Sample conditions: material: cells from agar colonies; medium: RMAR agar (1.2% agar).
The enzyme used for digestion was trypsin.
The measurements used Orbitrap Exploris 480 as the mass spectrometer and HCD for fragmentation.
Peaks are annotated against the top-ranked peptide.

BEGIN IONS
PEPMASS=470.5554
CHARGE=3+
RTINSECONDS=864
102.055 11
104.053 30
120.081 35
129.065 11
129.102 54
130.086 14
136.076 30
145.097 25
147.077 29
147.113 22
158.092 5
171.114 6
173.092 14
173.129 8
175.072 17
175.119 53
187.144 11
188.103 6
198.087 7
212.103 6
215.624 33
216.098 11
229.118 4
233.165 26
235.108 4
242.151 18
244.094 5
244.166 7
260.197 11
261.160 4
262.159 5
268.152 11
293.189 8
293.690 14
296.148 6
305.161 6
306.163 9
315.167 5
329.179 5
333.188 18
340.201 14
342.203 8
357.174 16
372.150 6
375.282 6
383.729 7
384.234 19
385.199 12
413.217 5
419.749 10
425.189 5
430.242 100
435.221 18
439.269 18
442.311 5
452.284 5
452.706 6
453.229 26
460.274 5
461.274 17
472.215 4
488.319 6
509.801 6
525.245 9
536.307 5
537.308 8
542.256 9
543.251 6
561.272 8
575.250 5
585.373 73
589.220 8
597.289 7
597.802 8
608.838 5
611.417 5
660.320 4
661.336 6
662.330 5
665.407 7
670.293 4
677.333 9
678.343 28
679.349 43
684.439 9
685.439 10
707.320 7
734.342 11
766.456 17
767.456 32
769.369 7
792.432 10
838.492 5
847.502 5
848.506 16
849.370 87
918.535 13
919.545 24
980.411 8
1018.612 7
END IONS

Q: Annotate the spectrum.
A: 430.242 = y4 | 849.370 = b7 | 175.119 = y1 | 120.081 = F immonium | 215.624 = y4++ | 104.053 = M immonium | 233.165 = a2 | 333.188 = y3 | 734.342 = b6 | 561.272 = y5 | 980.411 = b8 | 158.092 = y1-NH3 | 425.189 = b7++ | 413.217 = y4-NH3 | 575.250 = y10++ | 261.160 = b2

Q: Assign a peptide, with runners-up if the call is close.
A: FIRDSDDMPASR (prob. 0.99)
Probable co-eluting peptide: SSNTVAYVPNKVK [z=3] - 147.113 = y1 | 175.072 = b2 | 488.319 = y4 | 585.373 = y5 | 684.439 = y6 | 847.502 = y7 | 918.535 = y8